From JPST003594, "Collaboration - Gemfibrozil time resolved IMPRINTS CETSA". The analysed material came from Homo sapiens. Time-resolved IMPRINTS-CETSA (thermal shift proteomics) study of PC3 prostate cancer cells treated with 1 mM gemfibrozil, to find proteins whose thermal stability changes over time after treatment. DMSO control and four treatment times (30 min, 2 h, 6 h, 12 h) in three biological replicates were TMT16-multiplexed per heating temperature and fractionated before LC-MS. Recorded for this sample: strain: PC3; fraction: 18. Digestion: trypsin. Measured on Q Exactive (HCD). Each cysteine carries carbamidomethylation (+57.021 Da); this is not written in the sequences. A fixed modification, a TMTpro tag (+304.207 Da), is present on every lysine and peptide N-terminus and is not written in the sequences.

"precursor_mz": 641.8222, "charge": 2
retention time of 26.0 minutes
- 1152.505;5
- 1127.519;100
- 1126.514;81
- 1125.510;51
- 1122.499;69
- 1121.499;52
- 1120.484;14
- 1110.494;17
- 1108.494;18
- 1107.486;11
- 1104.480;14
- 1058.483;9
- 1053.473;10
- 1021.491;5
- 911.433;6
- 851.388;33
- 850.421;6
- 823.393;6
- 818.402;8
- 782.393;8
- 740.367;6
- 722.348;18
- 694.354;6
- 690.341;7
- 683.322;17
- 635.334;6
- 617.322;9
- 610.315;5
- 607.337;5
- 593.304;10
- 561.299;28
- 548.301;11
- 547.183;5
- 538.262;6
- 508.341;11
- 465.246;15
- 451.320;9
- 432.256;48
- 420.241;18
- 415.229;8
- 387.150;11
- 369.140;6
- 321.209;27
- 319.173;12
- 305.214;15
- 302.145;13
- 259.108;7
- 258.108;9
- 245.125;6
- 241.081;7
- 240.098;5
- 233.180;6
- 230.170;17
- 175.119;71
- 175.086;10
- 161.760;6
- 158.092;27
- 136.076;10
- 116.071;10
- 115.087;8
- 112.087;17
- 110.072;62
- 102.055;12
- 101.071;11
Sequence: CQEEIGSR (99%)
Formula: C45[13C]7H88N14[15N]2O19S
Calculated monoisotopic mass: 1281.6308 Da
Bonds covered: 7 of 7
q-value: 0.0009
Species: Homo sapiens
Measured neutral mass: 1281.630 Da
Termini: one end was not made by the enzyme
Stretches of unproven order: none
Peak labels:
175.119  y1
432.256  y4
851.388  b4
561.299  y5
158.092  y1-NH3
722.348  b3
112.087  imm R-NH3
305.214  tag ion
465.246  b1
302.145  y3-NH3
319.173  y3
102.055  imm E
387.150  int QEE
101.071  imm Q
593.304  b2
818.402  y7
415.229  y4-NH3
690.341  y6
694.354  a3
823.393  a4
245.125  y2-NH3
369.140  int QEE-H2O
1021.491  b6